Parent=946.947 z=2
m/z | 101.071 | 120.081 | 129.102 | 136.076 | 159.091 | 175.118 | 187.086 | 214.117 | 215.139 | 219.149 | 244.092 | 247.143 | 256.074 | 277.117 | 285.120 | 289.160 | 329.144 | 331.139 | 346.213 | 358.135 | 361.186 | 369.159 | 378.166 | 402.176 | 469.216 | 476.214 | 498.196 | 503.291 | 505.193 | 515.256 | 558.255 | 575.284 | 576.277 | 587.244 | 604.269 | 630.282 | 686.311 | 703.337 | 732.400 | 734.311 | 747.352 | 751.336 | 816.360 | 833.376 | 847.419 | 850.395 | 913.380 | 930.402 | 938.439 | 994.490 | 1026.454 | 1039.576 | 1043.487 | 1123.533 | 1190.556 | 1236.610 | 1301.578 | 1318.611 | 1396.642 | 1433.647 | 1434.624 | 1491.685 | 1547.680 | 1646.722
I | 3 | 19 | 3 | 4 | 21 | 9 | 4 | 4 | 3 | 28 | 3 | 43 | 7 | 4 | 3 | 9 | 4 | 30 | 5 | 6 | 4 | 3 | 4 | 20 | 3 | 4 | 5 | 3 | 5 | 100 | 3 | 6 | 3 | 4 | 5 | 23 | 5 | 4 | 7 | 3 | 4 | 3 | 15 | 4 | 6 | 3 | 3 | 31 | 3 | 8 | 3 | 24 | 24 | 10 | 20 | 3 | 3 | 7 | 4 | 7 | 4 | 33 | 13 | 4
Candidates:
1. VFVNDQFLNWDPENR: 99%
Mods: none
Calculated monoisotopic mass: 1891.8853 Da
Matched intensity: 66%
Order not fixed by the main ion series: V1-F2, P12-E13
Ions assigned:
  175.118 y1
  289.160 y2
  515.256 y4
  630.282 y5
  816.360 y6
  930.402 y7
  1043.487 y8
  1190.556 y9
  1318.611 y10
  1433.647 y11
  1547.680 y12
  247.143 b2
  346.213 b3
  575.284 b5
  703.337 b6
  913.380 y7-NH3
  1026.454 y8-NH3
  1301.578 y10-NH3
  558.255 b5-NH3
  686.311 b6-NH3
  833.376 b7-NH3
  219.149 a2
  938.439 p-NH3²⁺
  214.117 internal VN
  244.092 internal DQ
  329.144 internal VND
  358.135 internal NDQ
  361.186 internal FVN
  476.214 internal FVND
  101.071 imm(Q)
  120.081 imm(F)
  159.091 imm(W)
Likely interfering peptide: SGWAPC[Carbamidomethyl]IEFDTQGAVTR (2+), giving b3 331.139, b4 402.176, y5 503.291, y7 732.400, y8 847.419, y9 994.490, y10 1123.533, y11 1236.610, y12 1396.642

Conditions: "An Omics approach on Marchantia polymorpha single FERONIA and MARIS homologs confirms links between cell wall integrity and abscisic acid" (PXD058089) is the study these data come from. In terms of species, the sample is from Marchantia polymorpha. Experimental condition: run type: fraction series; material: thallus with rhizoids; pooled conditions: Tak-1, Tak-2, Mpfer-1, Mpmri-1; extract: strong cation exchange fractionation; fraction: SCX fraction 6. Enzymatic digestion was performed using trypsin. Fragmentation: HCD; instrument: Q Exactive Plus.